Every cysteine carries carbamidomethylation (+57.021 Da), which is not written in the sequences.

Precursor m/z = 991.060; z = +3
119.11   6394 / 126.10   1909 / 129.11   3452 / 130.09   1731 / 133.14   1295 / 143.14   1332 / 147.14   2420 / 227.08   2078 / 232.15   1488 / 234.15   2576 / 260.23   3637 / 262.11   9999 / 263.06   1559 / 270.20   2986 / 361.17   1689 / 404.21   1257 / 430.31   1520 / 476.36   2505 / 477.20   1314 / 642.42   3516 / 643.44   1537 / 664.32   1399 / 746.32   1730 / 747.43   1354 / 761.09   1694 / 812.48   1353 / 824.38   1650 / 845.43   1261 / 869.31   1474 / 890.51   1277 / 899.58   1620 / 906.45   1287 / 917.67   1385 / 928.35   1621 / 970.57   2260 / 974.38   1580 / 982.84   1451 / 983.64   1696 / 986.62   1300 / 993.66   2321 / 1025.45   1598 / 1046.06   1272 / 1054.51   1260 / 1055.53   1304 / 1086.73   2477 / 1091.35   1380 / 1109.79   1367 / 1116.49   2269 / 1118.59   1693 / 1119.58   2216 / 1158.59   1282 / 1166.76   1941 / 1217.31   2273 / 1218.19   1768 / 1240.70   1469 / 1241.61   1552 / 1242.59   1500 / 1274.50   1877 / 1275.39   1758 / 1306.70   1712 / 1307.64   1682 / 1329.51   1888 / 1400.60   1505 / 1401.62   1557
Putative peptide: TCVDTCGEGCKDHFGEFM[Oxidation]CSTSEIK
ID confidence: 0.90
Runners-up: none found
Mods: oxidation on M18
Protein: Uncharacterized protein (A0A913WSA1)
Position in protein: 62-86
Organism: Exaiptasia diaphana
Neutral mass: 2970.158 Da
Order not fixed by the main ion series: T1-C2, D4-H13, F14-E16, F17-M18, S20-T21, S22-E23
Annotation: y1 +K (147.14), y2 +I (260.23), y4 +SE (476.36), y6 +ST (664.32), y7 +C (824.38), y9 +FM[Oxidation] (1118.59), b2 +TC (262.11), b3 +V (361.17), b13++ (761.09), y1-H2O (129.11), a2 (234.15)

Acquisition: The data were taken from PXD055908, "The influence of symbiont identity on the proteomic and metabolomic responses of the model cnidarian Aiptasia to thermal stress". organism=Exaiptasia diaphana. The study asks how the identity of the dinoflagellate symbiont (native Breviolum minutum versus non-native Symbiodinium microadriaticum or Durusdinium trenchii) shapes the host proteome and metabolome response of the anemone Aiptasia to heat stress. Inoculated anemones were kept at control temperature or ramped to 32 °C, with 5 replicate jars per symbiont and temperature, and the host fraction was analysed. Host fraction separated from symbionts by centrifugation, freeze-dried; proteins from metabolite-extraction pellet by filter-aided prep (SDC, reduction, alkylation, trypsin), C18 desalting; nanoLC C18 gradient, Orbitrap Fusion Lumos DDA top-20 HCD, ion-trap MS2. Experimental condition: material: host tissue fraction (symbionts removed). The digesting enzyme was trypsin. The instrument was Orbitrap Fusion Lumos, and the fragmentation method was HCD. Fragment masses are of low resolution, good to about 0.5 m/z.